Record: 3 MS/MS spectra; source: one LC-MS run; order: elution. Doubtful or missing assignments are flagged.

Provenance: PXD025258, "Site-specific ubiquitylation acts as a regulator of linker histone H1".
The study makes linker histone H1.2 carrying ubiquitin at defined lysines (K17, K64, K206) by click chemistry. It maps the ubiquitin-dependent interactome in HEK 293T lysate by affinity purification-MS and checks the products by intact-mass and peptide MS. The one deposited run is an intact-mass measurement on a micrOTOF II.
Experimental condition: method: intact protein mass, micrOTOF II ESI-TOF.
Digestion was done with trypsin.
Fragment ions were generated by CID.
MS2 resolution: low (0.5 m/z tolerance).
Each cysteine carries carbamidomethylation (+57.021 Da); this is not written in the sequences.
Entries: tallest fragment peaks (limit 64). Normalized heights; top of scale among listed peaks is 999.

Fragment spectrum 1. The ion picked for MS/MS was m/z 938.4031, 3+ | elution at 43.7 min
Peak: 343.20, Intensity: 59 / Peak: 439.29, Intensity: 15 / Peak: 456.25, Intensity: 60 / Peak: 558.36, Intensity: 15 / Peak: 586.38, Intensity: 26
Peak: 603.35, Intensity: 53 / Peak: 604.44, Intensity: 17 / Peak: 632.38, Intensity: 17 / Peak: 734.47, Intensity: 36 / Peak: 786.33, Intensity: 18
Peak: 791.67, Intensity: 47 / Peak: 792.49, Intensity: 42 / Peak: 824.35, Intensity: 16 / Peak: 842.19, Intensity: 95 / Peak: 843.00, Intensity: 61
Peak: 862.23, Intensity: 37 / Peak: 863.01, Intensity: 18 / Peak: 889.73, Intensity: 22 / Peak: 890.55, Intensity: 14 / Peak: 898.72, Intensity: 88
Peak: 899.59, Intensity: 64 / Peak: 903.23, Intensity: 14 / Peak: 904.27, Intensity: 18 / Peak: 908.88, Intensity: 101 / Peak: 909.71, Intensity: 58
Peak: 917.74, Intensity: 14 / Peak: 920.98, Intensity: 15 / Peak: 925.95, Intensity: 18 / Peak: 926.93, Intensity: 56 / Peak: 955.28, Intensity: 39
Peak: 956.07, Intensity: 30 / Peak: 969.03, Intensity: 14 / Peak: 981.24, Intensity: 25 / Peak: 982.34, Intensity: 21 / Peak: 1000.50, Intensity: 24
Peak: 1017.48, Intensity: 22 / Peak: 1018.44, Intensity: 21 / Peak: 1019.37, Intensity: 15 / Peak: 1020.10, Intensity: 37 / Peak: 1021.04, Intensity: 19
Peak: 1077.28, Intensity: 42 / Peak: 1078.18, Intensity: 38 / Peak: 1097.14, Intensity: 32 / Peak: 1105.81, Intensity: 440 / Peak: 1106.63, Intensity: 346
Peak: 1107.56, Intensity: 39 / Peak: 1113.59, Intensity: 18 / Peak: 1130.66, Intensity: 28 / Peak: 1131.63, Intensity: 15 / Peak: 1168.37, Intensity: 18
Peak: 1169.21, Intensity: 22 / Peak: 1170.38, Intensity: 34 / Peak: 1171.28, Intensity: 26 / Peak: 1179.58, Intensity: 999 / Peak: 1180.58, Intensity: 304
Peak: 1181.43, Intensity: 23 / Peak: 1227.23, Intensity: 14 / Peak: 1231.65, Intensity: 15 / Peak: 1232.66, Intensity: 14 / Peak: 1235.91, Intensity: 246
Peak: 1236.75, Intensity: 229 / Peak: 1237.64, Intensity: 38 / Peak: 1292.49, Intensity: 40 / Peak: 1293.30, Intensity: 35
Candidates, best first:
1. DNLLFGDEIITN[Deamidated]GFHSCESDEEDR	good, 85%
Ions assigned:
Peak: 343.20, Intensity: 59 b3 / Peak: 439.29, Intensity: 15 ? / Peak: 456.25, Intensity: 60 b4 / Peak: 558.36, Intensity: 15 ? / Peak: 586.38, Intensity: 26 b5-NH3
Peak: 603.35, Intensity: 53 b5 / Peak: 604.44, Intensity: 17 b5 M+1 / Peak: 632.38, Intensity: 17 ? / Peak: 734.47, Intensity: 36 y12^2+ / Peak: 786.33, Intensity: 18 ?
Peak: 791.67, Intensity: 47 ? / Peak: 792.49, Intensity: 42 ? / Peak: 824.35, Intensity: 16 ? / Peak: 842.19, Intensity: 95 y14^2+ / Peak: 843.00, Intensity: 61 ?
Peak: 862.23, Intensity: 37 ? / Peak: 863.01, Intensity: 18 ? / Peak: 889.73, Intensity: 22 ? / Peak: 890.55, Intensity: 14 ? / Peak: 898.72, Intensity: 88 y15^2+
Peak: 899.59, Intensity: 64 ? / Peak: 903.23, Intensity: 14 ? / Peak: 904.27, Intensity: 18 ? / Peak: 908.88, Intensity: 101 ? / Peak: 909.71, Intensity: 58 ?
Peak: 917.74, Intensity: 14 ? / Peak: 920.98, Intensity: 15 ? / Peak: 925.95, Intensity: 18 ? / Peak: 926.93, Intensity: 56 ? / Peak: 955.28, Intensity: 39 ?
Peak: 956.07, Intensity: 30 ? / Peak: 969.03, Intensity: 14 ? / Peak: 981.24, Intensity: 25 ? / Peak: 982.34, Intensity: 21 ? / Peak: 1000.50, Intensity: 24 b9-NH3
Peak: 1017.48, Intensity: 22 b9 / Peak: 1018.44, Intensity: 21 ? / Peak: 1019.37, Intensity: 15 ? / Peak: 1020.10, Intensity: 37 y17^2+ / Peak: 1021.04, Intensity: 19 ?
Peak: 1077.28, Intensity: 42 ? / Peak: 1078.18, Intensity: 38 ? / Peak: 1097.14, Intensity: 32 ? / Peak: 1105.81, Intensity: 440 y19^2+ / Peak: 1106.63, Intensity: 346 ?
Peak: 1107.56, Intensity: 39 ? / Peak: 1113.59, Intensity: 18 ? / Peak: 1130.66, Intensity: 28 b10 / Peak: 1131.63, Intensity: 15 b10 M+1 / Peak: 1168.37, Intensity: 18 ?
Peak: 1169.21, Intensity: 22 ? / Peak: 1170.38, Intensity: 34 ? / Peak: 1171.28, Intensity: 26 ? / Peak: 1179.58, Intensity: 999 y20^2+ / Peak: 1180.58, Intensity: 304 ?
Peak: 1181.43, Intensity: 23 ? / Peak: 1227.23, Intensity: 14 ? / Peak: 1231.65, Intensity: 15 ? / Peak: 1232.66, Intensity: 14 ? / Peak: 1235.91, Intensity: 246 y21^2+
Peak: 1236.75, Intensity: 229 ? / Peak: 1237.64, Intensity: 38 ? / Peak: 1292.49, Intensity: 40 ? / Peak: 1293.30, Intensity: 35 ?

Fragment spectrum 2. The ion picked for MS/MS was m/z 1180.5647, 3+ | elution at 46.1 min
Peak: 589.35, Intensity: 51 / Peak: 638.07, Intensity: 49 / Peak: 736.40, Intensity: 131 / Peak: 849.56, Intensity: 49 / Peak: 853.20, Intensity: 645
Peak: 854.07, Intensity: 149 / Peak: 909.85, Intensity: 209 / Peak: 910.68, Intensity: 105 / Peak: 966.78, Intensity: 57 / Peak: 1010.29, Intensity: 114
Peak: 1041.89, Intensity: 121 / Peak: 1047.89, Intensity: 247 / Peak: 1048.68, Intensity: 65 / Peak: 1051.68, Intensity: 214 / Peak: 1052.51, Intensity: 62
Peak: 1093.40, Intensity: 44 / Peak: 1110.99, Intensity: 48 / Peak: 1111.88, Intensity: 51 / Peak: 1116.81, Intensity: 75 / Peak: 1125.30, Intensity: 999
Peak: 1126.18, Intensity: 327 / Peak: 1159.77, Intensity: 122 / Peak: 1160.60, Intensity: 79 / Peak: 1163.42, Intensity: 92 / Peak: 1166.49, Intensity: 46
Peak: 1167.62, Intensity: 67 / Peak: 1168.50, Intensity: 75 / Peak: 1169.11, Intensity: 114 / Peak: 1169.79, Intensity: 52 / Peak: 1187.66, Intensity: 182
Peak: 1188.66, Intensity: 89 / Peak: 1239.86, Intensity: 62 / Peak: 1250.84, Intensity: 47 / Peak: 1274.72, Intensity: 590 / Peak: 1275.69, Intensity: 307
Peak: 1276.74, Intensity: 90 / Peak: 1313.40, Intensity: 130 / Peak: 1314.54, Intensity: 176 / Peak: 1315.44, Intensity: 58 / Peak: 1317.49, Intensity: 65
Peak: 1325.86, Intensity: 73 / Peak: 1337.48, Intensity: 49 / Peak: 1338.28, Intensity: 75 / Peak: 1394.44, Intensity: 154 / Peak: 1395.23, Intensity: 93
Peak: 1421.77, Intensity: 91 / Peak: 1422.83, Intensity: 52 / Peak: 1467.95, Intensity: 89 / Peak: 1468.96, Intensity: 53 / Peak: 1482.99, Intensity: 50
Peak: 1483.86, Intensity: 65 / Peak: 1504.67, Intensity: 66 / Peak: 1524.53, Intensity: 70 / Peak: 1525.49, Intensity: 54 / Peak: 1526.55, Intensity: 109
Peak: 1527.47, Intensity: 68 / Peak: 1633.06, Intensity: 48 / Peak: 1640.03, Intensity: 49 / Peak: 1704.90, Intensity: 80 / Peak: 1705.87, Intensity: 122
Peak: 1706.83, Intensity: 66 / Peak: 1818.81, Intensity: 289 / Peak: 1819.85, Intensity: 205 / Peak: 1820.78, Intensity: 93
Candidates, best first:
1. NM[Oxidation]PESPEIFEQAMSNLPDAFSPQLLFLDADR via the M+1 peak	tentative, 40%
2. N[Deamidated]M[Oxidation]PESPEIFEQAMSNLPDAFSPQLLFLDADR	speculative, 20%
3. NM[Oxidation]PESPEIFEQ[Deamidated]AMSNLPDAFSPQLLFLDADR	speculative, 15%
4. NM[Oxidation]PESPEIFEQAMSN[Deamidated]LPDAFSPQLLFLDADR	speculative, 15%
Ions assigned for the first candidate:
Peak: 589.35, Intensity: 51 y5 / Peak: 638.07, Intensity: 49 y11^2+ / Peak: 736.40, Intensity: 131 y6 / Peak: 849.56, Intensity: 49 y7 / Peak: 853.20, Intensity: 645 y15^2+
Peak: 854.07, Intensity: 149 ? / Peak: 909.85, Intensity: 209 y16^2+ / Peak: 910.68, Intensity: 105 ? / Peak: 966.78, Intensity: 57 ? / Peak: 1010.29, Intensity: 114 y18^2+
Peak: 1041.89, Intensity: 121 ? / Peak: 1047.89, Intensity: 247 ? / Peak: 1048.68, Intensity: 65 ? / Peak: 1051.68, Intensity: 214 ? / Peak: 1052.51, Intensity: 62 ?
Peak: 1093.40, Intensity: 44 ? / Peak: 1110.99, Intensity: 48 y20^2+ / Peak: 1111.88, Intensity: 51 ? / Peak: 1116.81, Intensity: 75 ? / Peak: 1125.30, Intensity: 999 ?
Peak: 1126.18, Intensity: 327 ? / Peak: 1159.77, Intensity: 122 ? / Peak: 1160.60, Intensity: 79 ? / Peak: 1163.42, Intensity: 92 ? / Peak: 1166.49, Intensity: 46 ?
Peak: 1167.62, Intensity: 67 b21-H2O^2+ / Peak: 1168.50, Intensity: 75 ? / Peak: 1169.11, Intensity: 114 ? / Peak: 1169.79, Intensity: 52 y10-H2O / Peak: 1187.66, Intensity: 182 y10
Peak: 1188.66, Intensity: 89 y10 M+1 / Peak: 1239.86, Intensity: 62 y22^2+ / Peak: 1250.84, Intensity: 47 ? / Peak: 1274.72, Intensity: 590 y11 / Peak: 1275.69, Intensity: 307 y11 M+1
Peak: 1276.74, Intensity: 90 ? / Peak: 1313.40, Intensity: 130 y23^2+ / Peak: 1314.54, Intensity: 176 ? / Peak: 1315.44, Intensity: 58 ? / Peak: 1317.49, Intensity: 65 ?
Peak: 1325.86, Intensity: 73 ? / Peak: 1337.48, Intensity: 49 ? / Peak: 1338.28, Intensity: 75 ? / Peak: 1394.44, Intensity: 154 ? / Peak: 1395.23, Intensity: 93 ?
Peak: 1421.77, Intensity: 91 y12 / Peak: 1422.83, Intensity: 52 y12 M+1 / Peak: 1467.95, Intensity: 89 ? / Peak: 1468.96, Intensity: 53 ? / Peak: 1482.99, Intensity: 50 y26^2+
Peak: 1483.86, Intensity: 65 ? / Peak: 1504.67, Intensity: 66 ? / Peak: 1524.53, Intensity: 70 ? / Peak: 1525.49, Intensity: 54 ? / Peak: 1526.55, Intensity: 109 y27^2+
Peak: 1527.47, Intensity: 68 ? / Peak: 1633.06, Intensity: 48 ? / Peak: 1640.03, Intensity: 49 ? / Peak: 1704.90, Intensity: 80 y15 / Peak: 1705.87, Intensity: 122 ?
Peak: 1706.83, Intensity: 66 ? / Peak: 1818.81, Intensity: 289 ? / Peak: 1819.85, Intensity: 205 ? / Peak: 1820.78, Intensity: 93 ?

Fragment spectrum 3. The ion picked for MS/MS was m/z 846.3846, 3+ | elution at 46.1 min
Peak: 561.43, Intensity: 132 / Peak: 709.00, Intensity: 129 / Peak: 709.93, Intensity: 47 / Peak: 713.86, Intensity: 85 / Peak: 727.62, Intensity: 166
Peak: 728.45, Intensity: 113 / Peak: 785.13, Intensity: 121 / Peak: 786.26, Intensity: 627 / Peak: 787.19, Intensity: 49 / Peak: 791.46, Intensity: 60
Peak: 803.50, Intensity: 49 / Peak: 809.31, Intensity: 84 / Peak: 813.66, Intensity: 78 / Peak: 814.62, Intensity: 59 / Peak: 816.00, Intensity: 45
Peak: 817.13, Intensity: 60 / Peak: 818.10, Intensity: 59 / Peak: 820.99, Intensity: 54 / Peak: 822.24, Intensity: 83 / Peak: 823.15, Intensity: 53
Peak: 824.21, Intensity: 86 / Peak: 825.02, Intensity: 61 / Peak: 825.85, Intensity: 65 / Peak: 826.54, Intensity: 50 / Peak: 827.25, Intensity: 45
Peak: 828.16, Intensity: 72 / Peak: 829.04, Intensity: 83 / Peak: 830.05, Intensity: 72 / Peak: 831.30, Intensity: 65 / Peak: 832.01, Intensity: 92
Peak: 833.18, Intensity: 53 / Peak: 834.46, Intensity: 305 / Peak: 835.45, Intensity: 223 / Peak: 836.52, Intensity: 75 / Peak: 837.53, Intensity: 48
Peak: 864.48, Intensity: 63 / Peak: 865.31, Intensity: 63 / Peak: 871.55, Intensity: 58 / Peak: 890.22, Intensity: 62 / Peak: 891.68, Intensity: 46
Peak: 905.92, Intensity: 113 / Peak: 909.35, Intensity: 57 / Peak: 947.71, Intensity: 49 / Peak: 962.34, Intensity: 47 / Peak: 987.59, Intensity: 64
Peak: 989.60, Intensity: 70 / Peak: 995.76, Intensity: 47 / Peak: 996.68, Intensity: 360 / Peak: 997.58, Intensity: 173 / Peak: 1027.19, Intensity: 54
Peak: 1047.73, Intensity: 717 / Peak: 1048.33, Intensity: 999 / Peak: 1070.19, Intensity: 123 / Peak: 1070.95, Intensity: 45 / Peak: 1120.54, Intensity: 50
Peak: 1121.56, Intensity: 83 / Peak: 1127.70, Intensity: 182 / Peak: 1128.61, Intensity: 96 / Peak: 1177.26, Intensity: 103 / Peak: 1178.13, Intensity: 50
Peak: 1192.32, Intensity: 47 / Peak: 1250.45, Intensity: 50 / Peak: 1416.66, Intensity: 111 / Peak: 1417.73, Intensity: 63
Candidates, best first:
1. LAVDFPDLPDPQAMFDIEYFR and a calcium ion in place of two protons (+37.947 Da), position not fixed by the fragments	good, 90%
Ions assigned:
Peak: 561.43, Intensity: 132 b10^2+ / Peak: 709.00, Intensity: 129 y11^2+ / Peak: 709.93, Intensity: 47 ? / Peak: 713.86, Intensity: 85 ? / Peak: 727.62, Intensity: 166 y5
Peak: 728.45, Intensity: 113 ? / Peak: 785.13, Intensity: 121 ? / Peak: 786.26, Intensity: 627 ? / Peak: 787.19, Intensity: 49 ? / Peak: 791.46, Intensity: 60 ?
Peak: 803.50, Intensity: 49 ? / Peak: 809.31, Intensity: 84 ? / Peak: 813.66, Intensity: 78 ? / Peak: 814.62, Intensity: 59 ? / Peak: 816.00, Intensity: 45 ?
Peak: 817.13, Intensity: 60 ? / Peak: 818.10, Intensity: 59 ? / Peak: 820.99, Intensity: 54 ? / Peak: 822.24, Intensity: 83 ? / Peak: 823.15, Intensity: 53 ?
Peak: 824.21, Intensity: 86 ? / Peak: 825.02, Intensity: 61 ? / Peak: 825.85, Intensity: 65 ? / Peak: 826.54, Intensity: 50 ? / Peak: 827.25, Intensity: 45 ?
Peak: 828.16, Intensity: 72 ? / Peak: 829.04, Intensity: 83 ? / Peak: 830.05, Intensity: 72 ? / Peak: 831.30, Intensity: 65 ? / Peak: 832.01, Intensity: 92 ?
Peak: 833.18, Intensity: 53 ? / Peak: 834.46, Intensity: 305 ? / Peak: 835.45, Intensity: 223 ? / Peak: 836.52, Intensity: 75 ? / Peak: 837.53, Intensity: 48 ?
Peak: 864.48, Intensity: 63 ? / Peak: 865.31, Intensity: 63 ? / Peak: 871.55, Intensity: 58 b8 / Peak: 890.22, Intensity: 62 ? / Peak: 891.68, Intensity: 46 ?
Peak: 905.92, Intensity: 113 b16^2+ / Peak: 909.35, Intensity: 57 ? / Peak: 947.71, Intensity: 49 ? / Peak: 962.34, Intensity: 47 ? / Peak: 987.59, Intensity: 64 ?
Peak: 989.60, Intensity: 70 y7 / Peak: 995.76, Intensity: 47 ? / Peak: 996.68, Intensity: 360 y16^2+ / Peak: 997.58, Intensity: 173 ? / Peak: 1027.19, Intensity: 54 b18^2+
Peak: 1047.73, Intensity: 717 ? / Peak: 1048.33, Intensity: 999 ? / Peak: 1070.19, Intensity: 123 y17^2+ / Peak: 1070.95, Intensity: 45 ? / Peak: 1120.54, Intensity: 50 y8
Peak: 1121.56, Intensity: 83 b10 / Peak: 1127.70, Intensity: 182 y18^2+ / Peak: 1128.61, Intensity: 96 ? / Peak: 1177.26, Intensity: 103 y19^2+ / Peak: 1178.13, Intensity: 50 ?
Peak: 1192.32, Intensity: 47 ? / Peak: 1250.45, Intensity: 50 ? / Peak: 1416.66, Intensity: 111 y11 / Peak: 1417.73, Intensity: 63 ?